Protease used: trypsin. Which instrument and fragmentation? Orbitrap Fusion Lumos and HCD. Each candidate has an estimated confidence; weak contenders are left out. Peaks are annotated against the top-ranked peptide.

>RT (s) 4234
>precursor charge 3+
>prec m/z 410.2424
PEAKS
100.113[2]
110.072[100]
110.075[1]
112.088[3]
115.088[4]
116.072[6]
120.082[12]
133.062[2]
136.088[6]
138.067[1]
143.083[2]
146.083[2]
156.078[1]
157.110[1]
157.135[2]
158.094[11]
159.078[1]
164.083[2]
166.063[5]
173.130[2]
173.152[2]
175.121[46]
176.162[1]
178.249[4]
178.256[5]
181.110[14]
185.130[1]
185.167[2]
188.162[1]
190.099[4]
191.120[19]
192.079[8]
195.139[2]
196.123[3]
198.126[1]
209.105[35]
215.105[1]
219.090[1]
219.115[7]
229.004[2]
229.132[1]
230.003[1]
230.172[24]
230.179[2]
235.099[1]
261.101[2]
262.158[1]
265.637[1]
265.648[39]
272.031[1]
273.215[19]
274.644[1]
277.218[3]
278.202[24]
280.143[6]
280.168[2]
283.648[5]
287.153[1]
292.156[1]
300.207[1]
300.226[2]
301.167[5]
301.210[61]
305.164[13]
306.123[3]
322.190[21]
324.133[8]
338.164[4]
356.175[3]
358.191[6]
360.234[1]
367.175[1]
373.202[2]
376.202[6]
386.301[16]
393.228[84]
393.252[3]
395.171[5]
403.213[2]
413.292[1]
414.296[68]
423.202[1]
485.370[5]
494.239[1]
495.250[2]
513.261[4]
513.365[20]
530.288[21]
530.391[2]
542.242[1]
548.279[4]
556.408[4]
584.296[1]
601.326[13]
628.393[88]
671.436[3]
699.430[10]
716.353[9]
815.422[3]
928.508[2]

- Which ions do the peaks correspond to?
  175.121 (y1+); 322.190 (y2+); 393.228 (y3+); 530.288 (y4+); 265.648 (y4++); 601.326 (y5+); 301.167 (y5++); 716.353 (y6+); 815.422 (y7+); 928.508 (y8+); 301.210 (b1+); 414.296 (b2+); 513.365 (b3+); 628.393 (b4+); 699.430 (b5+); 157.110 (y1-H2O+); 158.094 (y1-NH3+); 305.164 (y2-NH3+); 376.202 (y3-NH3+); 513.261 (y4-NH3+); 584.296 (y5-NH3+); 273.215 (a1+); 386.301 (a2+); 485.370 (a3+); 671.436 (a5+); 181.110 (internal AH-CO); 191.120 (internal AF-CO); 209.105 (internal AH); 215.105 (internal VD); 219.115 (internal AF); 280.143 (internal AHA); 324.133 (internal DAH); 356.175 (internal HAF); 395.171 (internal DAHA); 423.202 (internal VDAH); 110.072 (imm(H)); 112.088 (imm(R-NH3)); 120.082 (imm(F)); 230.172 (tag ion)

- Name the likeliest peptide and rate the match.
  (tmt)-ALVDAHAFR 99%

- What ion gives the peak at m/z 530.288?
  m/z 530.288 = y4+; the last 4 residues (HAFR), charge 1+.